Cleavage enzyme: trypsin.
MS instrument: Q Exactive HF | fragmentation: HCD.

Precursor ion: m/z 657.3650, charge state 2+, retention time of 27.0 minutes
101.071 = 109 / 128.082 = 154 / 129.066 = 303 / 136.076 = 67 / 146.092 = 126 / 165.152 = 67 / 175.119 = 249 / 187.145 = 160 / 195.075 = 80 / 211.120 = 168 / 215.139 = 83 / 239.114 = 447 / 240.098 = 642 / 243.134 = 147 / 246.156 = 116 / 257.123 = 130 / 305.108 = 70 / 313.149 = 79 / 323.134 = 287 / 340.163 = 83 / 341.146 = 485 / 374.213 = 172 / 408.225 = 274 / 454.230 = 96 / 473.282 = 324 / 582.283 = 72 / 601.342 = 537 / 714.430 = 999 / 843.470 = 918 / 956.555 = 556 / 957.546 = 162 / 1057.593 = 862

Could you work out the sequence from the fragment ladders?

The precursor at m/z 657.3650, charge 2+, has a neutral mass of 1312.715 Da.

y series, C-terminal end first, starting from the mass of water plus a proton (19.018):
y1 175.119: +156.101 = R
y2 246.156: +71.037 = A
y3 374.213: +128.057 = Q
y4 473.282: +99.069 = V
y5 601.342: +128.060 = Q
y6 714.430: +113.088 = L/I
y7 843.470: +129.040 = E
y8 956.555: +113.085 = L/I
y9 1057.593: +101.038 = T
Step from the final y ion to the whole peptide (MH+): 256.13 = tentatively Q + Q

Result: [256.13]TLELQVQAR, incomplete where a mass is shown. L = Leu or Ile.

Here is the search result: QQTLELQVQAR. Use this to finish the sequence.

256.13: QQ, 256.117 by calculation
Total: 1312.710 Da calculated, 1312.715 Da from the precursor.

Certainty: near certain
Ion assignments: y1 +R at 175.12 | y2 +A at 246.16 | y3 +Q at 374.21 | y4 +V at 473.28 | y5 +Q at 601.34 | y6 +L at 714.43 | y7 +E at 843.47 | y8 +L at 956.56 | y9 +T at 1057.59 | b2 +QQ at 257.12 | b2-H2O at 239.11 | b2-NH3 at 240.10 | b3-H2O at 340.16 | b3-NH3 at 341.15 | b4-NH3 at 454.23 | b5-H2O at 582.28 | a1 at 101.07 | int. TL-CO at 187.15 | int. TL at 215.14 | int. LE at 243.13